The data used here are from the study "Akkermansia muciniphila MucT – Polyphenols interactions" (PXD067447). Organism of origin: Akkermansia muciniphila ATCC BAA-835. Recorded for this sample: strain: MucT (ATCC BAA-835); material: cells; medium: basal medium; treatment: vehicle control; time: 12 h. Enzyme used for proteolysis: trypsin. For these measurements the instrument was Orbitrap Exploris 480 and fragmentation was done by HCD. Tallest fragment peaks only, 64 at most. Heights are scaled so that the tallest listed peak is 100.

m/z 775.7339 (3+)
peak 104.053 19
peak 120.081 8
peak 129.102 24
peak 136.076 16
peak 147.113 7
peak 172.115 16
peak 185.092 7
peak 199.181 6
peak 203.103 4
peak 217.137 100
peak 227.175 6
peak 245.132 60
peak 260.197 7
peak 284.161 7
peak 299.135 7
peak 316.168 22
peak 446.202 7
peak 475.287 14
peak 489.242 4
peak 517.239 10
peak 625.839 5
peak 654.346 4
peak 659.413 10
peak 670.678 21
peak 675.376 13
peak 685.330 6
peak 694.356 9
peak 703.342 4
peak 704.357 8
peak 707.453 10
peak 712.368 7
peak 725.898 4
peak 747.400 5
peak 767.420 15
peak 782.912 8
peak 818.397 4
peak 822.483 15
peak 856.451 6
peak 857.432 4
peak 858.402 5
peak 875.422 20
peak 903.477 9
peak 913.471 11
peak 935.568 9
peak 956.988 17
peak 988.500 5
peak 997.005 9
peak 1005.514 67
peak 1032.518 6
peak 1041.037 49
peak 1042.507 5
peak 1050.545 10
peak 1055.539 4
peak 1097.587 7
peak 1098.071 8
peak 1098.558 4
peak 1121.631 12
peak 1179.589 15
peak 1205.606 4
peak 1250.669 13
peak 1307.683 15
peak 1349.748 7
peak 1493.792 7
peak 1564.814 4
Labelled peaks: 104.053 immonium M | 120.081 immonium F | 129.102 y1-H2O | 147.113 y1 | 185.092 int. PS | 217.137 a2 | 245.132 b2 | 260.197 y2 | 299.135 int. PSN | 316.168 b3 | 446.202 int. PSNF | 475.287 y4 | 517.239 int. PSNFA | 654.346 y11^2+ | 659.413 y6 | 670.678 y18^3+ | 694.356 y19^3+ | 703.342 b13-NH3^2+ | 747.400 y13^2+ | 782.912 y14^2+ | 856.451 y15^2+ | 903.477 y8 | 913.471 y16^2+ | 956.988 y17^2+ | 997.005 y18-NH3^2+ | 1005.514 y18^2+ | 1041.037 y19^2+ | 1050.545 y9 | 1179.589 y10 | 1307.683 y11 | 1493.792 y13 | 1564.814 y14
Peptide call: MLAPSNFASVKEFEDALSQLK [confident]
Mods: none; Formula: C104H165N25O33S; Theoretical neutral mass: 2324.1722 Da; Precursor mass error: +3.3 ppm; Intensity explained: 69%; Cleavages seen: 15 of 20; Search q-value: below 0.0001; From protein: Uncharacterized protein (Amuc_1731, B2UMJ3); Residues: 437-457; Organism: Akkermansia muciniphila; Measured neutral mass: 2324.180 Da; Order taken from the database: M1-L2, S9-V10, E14-D15, A16-L17, S18-Q19
Apparently also in the isolation window: FVKEYRDSTYLKTAMYLLGETYTNLGNTDEAIR (5+, m/z 775.99): 704.357 y6 | 818.397 y7 | 875.422 y8 | 988.500 y9